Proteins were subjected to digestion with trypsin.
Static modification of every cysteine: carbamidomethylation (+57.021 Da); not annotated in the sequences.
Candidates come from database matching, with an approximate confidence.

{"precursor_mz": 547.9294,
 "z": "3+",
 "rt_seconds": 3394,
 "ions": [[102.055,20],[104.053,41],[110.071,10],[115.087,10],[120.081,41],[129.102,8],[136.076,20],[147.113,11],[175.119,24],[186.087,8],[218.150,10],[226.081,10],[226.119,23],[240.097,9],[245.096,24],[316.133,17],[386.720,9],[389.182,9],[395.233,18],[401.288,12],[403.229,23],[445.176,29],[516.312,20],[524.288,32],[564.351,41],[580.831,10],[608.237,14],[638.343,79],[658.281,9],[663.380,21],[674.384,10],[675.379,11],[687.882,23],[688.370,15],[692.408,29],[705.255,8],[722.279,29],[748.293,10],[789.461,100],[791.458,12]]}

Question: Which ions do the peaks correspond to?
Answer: 175.119 y1 | 401.288 y3 | 564.351 y4 | 692.408 y5 | 789.461 y6 | 395.233 y6²⁺ | 245.096 b2 | 316.133 b3 | 445.176 b4 | 608.237 b5 | 722.279 b6 | 675.379 y5-NH3 | 386.720 y6-NH3²⁺ | 658.281 b6-CH4SO | 705.255 b6-NH3 | 226.119 internal PQ | 389.182 internal PQY | 102.055 imm. E | 104.053 imm. M | 136.076 imm. Y

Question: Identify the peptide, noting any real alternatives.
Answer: PM(+15.99)AEYNMPQYILR
Confidence: almost certain

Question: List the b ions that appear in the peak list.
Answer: b2, b3, b4, b5 and b6.

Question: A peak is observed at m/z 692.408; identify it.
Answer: For m/z 692.408, the assignment is y5: the last 5 residues (QYILR), charge 1+.